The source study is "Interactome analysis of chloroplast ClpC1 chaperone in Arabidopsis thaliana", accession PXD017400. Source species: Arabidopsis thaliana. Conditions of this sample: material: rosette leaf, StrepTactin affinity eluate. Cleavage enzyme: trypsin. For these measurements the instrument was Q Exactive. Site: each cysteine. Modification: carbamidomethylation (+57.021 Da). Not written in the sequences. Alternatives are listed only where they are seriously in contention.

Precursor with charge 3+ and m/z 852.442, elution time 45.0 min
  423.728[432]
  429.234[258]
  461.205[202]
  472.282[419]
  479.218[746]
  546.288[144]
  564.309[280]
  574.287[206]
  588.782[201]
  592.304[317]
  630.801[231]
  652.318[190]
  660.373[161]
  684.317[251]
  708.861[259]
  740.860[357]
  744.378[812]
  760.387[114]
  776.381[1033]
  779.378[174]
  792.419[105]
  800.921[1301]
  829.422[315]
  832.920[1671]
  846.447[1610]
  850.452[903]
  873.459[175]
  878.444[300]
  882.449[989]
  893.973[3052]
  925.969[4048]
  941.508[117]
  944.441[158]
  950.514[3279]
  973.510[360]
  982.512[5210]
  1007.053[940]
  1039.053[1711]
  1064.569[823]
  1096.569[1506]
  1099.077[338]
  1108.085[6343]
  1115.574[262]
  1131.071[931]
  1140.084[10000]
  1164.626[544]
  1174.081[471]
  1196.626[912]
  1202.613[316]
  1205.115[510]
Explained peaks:
| m/z | ion |
|---|---|
| 846.45 | y7 |
| 423.73 | y7^2+ |
| 684.32 | y12^2+ |
| 740.86 | y13^2+ +L |
| 776.38 | y14^2+ +A |
| 832.92 | y15^2+ +L |
| 882.45 | y16^2+ +V |
| 925.97 | y17^2+ +S |
| 982.51 | y18^2+ +L |
| 1039.05 | y19^2+ +I |
| 1096.57 | y20^2+ +D |
| 1140.08 | y21^2+ +S |
| 760.39 | y21^3+ |
| 1196.63 | y22^2+ +L |
| 479.22 | b4 |
| 592.30 | b5 +I |
| 792.42 | b7 +LS |
| 829.42 | y7-NH3 |
| 944.44 | y8-NH3 |
| 652.32 | y12-CH4SO^2+ |
| 708.86 | y13-CH4SO^2+ |
| 744.38 | y14-CH4SO^2+ |
| 800.92 | y15-CH4SO^2+ |
| 850.45 | y16-CH4SO^2+ |
| 893.97 | y17-CH4SO^2+ |
| 950.51 | y18-CH4SO^2+ |
| 973.51 | y18-H2O^2+ |
| 1007.05 | y19-CH4SO^2+ |
| 1064.57 | y20-CH4SO^2+ |
| 1108.09 | y21-CH4SO^2+ |
| 1131.07 | y21-H2O^2+ |
| 1164.63 | y22-CH4SO^2+ |
| 461.21 | b4-H2O |
| 574.29 | b5-H2O |
| 429.23 | internal LSDI |
Proposed sequence: YLSDILSVLALTM[+15.9949]SADGERESLR [very high, 99%]
Molecular formula: C109H183N29O39S
Share of listed intensity explained: 93%
Backbone bonds with an ion: 12 of 22
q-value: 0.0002
Protein match: 26S proteasome non-ATPase regulatory subunit 2 homolog A (RPN1A, Q9SIV2)
Position in protein: 115-137
Taxon: Arabidopsis thaliana
Residues the ladder does not order: T12-D16, G17-R23